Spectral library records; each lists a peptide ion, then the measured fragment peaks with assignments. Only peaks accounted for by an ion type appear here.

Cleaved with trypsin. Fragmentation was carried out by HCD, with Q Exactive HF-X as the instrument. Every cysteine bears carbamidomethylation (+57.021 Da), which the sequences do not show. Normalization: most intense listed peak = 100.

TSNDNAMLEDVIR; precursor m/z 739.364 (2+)
pico 875.479 intens. 100 y7
pico 744.437 intens. 90 y6
pico 631.352 intens. 56 y5
pico 104.055 intens. 55 immonium M
pico 946.517 intens. 51 y8
pico 1060.561 intens. 34 y9
pico 175.122 intens. 34 y1
pico 502.306 intens. 29 y4
pico 189.090 intens. 29 b2
pico 161.095 intens. 26 a2
pico 1175.594 intens. 23 y10
pico 387.278 intens. 22 y3
pico 418.162 intens. 19 b4
pico 102.057 intens. 18 immonium E
pico 288.208 intens. 17 y2
pico 515.181 intens. 17 b5-NH3
pico 586.222 intens. 16 b6-NH3
Probability: 99%